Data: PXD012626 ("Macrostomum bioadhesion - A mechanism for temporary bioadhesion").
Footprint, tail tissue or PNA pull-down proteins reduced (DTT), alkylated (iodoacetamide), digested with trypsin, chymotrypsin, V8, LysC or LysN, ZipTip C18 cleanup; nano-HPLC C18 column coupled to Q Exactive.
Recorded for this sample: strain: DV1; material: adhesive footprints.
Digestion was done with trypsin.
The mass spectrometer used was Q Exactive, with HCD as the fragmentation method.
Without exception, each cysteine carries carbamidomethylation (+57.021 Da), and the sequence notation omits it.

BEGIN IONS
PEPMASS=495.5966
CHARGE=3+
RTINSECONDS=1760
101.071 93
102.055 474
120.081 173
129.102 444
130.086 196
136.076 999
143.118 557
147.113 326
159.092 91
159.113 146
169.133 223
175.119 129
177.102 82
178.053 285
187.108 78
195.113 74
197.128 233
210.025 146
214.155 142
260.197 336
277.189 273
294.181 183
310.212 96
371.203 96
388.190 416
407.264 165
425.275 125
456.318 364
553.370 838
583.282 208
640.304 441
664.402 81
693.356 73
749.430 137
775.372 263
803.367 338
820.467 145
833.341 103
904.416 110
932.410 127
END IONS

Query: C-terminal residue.
Lysine [K].

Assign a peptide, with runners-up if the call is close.
VDRPDGYEPPVLK
Posterior probability: 0.99

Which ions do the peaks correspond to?
147.113 (y1) | 260.197 (y2) | 456.318 (y4) | 553.370 (y5) | 277.189 (y5^2+) | 693.356 (y12^2+) | 371.203 (b3) | 583.282 (b5) | 640.304 (b6) | 803.367 (b7) | 932.410 (b8) | 129.102 (y1-18) | 130.086 (y1-17) | 664.402 (y6-18) | 177.102 (b3-18^2+) | 187.108 (a2) | 775.372 (a7) | 904.416 (a8) | 169.133 (PV-28 internal) | 195.113 (PP internal) | 197.128 (PV internal) | 294.181 (PPV internal) | 310.212 (PVL internal) | 407.264 (PPVL internal) | 102.055 (imm E) | 136.076 (imm Y)